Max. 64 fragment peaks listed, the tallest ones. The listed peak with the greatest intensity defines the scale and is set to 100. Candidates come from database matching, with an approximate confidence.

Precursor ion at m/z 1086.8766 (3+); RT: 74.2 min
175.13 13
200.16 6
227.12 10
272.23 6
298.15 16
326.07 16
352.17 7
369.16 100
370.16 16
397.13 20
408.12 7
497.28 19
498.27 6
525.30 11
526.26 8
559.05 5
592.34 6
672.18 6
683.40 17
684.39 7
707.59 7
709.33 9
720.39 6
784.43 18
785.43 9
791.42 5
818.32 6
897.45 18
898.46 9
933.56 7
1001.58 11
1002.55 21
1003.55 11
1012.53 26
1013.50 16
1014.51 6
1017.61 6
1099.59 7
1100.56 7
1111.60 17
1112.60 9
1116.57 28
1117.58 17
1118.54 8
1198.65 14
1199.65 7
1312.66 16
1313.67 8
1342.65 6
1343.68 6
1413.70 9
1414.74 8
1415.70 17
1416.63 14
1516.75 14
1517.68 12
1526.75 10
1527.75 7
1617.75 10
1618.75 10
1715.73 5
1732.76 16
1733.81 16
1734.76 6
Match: DPIAKPSPPVNPEAIDTTCNSVDLTWQPPR
P(correct): 0.99
Elemental formula: C143H224N38O47S
Precursor mass error: +1.6 ppm
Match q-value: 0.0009
Protein's organism: Homo sapiens
Fragment annotation: [(175.13, "y1+"), (272.23, "y2+"), (369.16, "y3+"), (497.28, "y4+"), (683.40, "y5+"), (784.43, "y6+"), (897.45, "y7+"), (1012.53, "y8+"), (1111.60, "y9+"), (1198.65, "y10+"), (1312.66, "y11+"), (1415.70, "y12+"), (1516.75, "y13+"), (1617.75, "y14+"), (1732.76, "y15+"), (326.07, "b3+"), (397.13, "b4+"), (525.30, "b5+"), (709.33, "b7+"), (1002.55, "b10+"), (1116.57, "b11+"), (559.05, "b11++"), (1342.65, "b13+"), (1413.70, "b14+"), (707.59, "b14++"), (1526.75, "b15+"), (352.17, "y3-NH3+"), (1715.73, "y15-NH3+"), (1099.59, "b11-NH3+"), (298.15, "a3+"), (370.16, "y3+ 13C"), (498.27, "y4+ 13C"), (684.39, "y5+ 13C"), (785.43, "y6+ 13C"), (898.46, "y7+ 13C"), (1003.55, "b10+ 13C"), (1013.50, "y8+ 13C"), (1112.60, "y9+ 13C"), (1117.58, "b11+ 13C"), (1199.65, "y10+ 13C"), (1313.67, "y11+ 13C"), (1343.68, "b13+ 13C"), (1414.74, "b14+ 13C"), (1416.63, "y12+ 13C"), (1517.68, "y13+ 13C"), (1527.75, "b15+ 13C"), (1618.75, "y14+ 13C"), (1733.81, "y15+ 13C")]

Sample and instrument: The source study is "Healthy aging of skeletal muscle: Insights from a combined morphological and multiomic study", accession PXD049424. Organism(s): Homo sapiens. Recorded for this sample: material: skeletal muscle biopsy; clinical group: healthy (no neuromuscular disorder); extract: whole tissue protein lysate, tryptic digest. The peptides come from proteins digested with trypsin. The spectra come from Orbitrap Fusion Lumos, and fragmentation was by HCD. The fragment scans are low resolution (about ±0.5 m/z).